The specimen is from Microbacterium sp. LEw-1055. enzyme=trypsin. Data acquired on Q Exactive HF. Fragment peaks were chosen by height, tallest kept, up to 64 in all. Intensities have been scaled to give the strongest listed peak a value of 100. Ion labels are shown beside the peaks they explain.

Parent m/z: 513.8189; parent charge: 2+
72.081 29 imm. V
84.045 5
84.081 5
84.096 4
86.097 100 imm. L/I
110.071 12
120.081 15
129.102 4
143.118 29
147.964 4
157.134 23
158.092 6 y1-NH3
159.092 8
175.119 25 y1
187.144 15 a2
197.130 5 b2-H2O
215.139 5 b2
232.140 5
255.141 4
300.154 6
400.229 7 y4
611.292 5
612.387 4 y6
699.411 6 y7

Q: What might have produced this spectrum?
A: LTLSVLGPAR
P(correct): 0.99

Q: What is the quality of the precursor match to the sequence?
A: theoretical_mz=513.8189; error=-0.1 ppm.

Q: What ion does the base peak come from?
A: m/z 86.097 corresponds to imm. L/I, i.e. the immonium ion of leucine or isoleucine.

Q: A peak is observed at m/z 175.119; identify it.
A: For m/z 175.119, the assignment is y1: the last residue (R), charge 1+.